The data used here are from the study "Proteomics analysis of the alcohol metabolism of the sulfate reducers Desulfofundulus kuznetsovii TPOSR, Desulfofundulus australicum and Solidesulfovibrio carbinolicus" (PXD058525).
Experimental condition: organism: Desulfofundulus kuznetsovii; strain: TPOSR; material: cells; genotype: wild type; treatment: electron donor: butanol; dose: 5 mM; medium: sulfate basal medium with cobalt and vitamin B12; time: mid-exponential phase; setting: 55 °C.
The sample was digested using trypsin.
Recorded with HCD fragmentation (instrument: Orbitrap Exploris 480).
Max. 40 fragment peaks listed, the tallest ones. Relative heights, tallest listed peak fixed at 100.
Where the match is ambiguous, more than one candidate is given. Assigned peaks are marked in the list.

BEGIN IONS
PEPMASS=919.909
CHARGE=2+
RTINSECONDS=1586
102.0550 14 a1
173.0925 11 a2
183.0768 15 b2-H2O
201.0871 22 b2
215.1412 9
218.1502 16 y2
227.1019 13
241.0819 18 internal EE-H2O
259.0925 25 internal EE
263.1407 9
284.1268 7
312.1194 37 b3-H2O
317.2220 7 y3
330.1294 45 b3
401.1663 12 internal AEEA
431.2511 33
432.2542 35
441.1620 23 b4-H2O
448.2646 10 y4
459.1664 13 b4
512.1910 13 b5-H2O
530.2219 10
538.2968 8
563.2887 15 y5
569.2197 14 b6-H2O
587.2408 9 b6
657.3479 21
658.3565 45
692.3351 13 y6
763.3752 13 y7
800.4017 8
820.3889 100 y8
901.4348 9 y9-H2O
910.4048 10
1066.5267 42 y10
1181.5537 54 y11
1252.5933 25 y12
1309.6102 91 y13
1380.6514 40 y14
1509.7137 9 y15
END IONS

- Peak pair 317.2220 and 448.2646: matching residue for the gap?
  A gap of 131.0426 fits methionine (M), residue mass 131.0405.

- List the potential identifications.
  EAEEAGADFVGAEDMVAK (99%)

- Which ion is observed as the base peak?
  The signal at m/z 820.3889 corresponds to y8, namely the last 8 residues (GAEDMVAK), charge 1+.

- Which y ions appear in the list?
  y2, y3, y4, y5, y6, y7, y8, y10, y11, y12, y13, y14 and y15.

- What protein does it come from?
  Large ribosomal subunit protein uL1 (rplA, A0A1M4YWF2, Desulfofundulus australicus), residues 86 to 103; the same sequence is also encoded elsewhere (other genes: 2).